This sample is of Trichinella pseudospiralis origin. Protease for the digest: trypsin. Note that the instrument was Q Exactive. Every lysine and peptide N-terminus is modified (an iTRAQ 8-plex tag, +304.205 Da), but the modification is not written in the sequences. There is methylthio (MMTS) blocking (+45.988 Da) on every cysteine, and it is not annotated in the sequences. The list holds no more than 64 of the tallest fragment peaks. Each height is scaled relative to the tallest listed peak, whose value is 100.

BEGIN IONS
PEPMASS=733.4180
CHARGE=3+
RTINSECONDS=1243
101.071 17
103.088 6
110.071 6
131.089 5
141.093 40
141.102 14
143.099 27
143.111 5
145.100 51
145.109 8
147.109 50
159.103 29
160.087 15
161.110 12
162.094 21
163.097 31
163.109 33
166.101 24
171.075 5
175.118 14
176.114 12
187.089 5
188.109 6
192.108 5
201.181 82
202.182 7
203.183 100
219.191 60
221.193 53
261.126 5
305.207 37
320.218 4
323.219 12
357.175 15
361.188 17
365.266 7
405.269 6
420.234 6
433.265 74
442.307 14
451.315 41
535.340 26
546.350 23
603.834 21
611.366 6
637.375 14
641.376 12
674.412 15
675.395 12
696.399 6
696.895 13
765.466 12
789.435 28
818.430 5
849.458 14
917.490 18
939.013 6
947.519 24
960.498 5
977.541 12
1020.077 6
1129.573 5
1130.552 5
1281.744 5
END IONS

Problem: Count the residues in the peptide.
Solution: Its length is 11 residues.

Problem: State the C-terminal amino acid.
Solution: That is lysine (K).

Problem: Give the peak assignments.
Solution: {"451.315": "y1 +K", "442.307": "y2^2 +K", "535.340": "y4^2 +GE", "1281.744": "y6 +PD", "641.376": "y6^2", "433.265": "b1 +Q", "546.350": "b2 +L", "674.412": "b3 +Q", "789.435": "b4 +D", "917.490": "b5 +Q", "1129.573": "b7 +PD", "696.399": "y7-18^2", "696.895": "y7-17^2", "818.430": "y9-17^2", "405.269": "a1", "357.175": "LQD internal", "101.071": "imm(Q)"}

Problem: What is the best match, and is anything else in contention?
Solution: QLQDQPDGEKK 99%